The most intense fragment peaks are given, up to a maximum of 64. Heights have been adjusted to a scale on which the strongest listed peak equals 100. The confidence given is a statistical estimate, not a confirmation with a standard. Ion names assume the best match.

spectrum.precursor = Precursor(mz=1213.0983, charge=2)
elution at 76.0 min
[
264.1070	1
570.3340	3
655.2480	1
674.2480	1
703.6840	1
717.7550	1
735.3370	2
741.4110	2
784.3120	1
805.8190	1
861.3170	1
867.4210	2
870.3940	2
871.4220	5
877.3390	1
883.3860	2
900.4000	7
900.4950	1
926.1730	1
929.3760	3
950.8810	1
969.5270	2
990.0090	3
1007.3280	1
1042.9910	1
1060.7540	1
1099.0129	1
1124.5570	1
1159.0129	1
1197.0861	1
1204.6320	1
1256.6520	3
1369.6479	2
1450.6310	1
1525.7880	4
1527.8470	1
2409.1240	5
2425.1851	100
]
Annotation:
ion	m/z
y5	570.3340
y12	1256.6520
y15 +PTA	1525.7880
b8	900.4000
b13	1369.6479
b7-17	784.3120
b8-17	883.3860
precursor	2425.1851
Shortlist:
#1 NLNNDTEVPTASISVEGNPALNR (strong, 90%)
Elemental formula: C100H165N31O39; Share of listed intensity explained: 71%; Bonds covered: 4 of 22; Order taken from the database: N1-V8, P9-A11, S12-I13, S14-N18, P19-R23

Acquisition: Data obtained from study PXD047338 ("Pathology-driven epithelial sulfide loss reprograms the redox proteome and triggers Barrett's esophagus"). The analysed material came from Homo sapiens. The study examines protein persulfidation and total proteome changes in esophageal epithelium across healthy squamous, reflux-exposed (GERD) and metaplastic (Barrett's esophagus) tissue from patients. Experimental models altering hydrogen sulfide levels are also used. Biopsies lysed in HEN buffer with NBF-Cl; persulfidated proteins enriched (dimedone-based switch) or total proteome after methanol/chloroform precipitation; trypsin digestion, HLB desalting; nanoLC C18 gradient, timsTOF Pro 2 PASEF DDA; PEAKS Online. Conditions of this sample: material: esophageal biopsy. Digest: trypsin. Instrument: timsTOF Pro 2.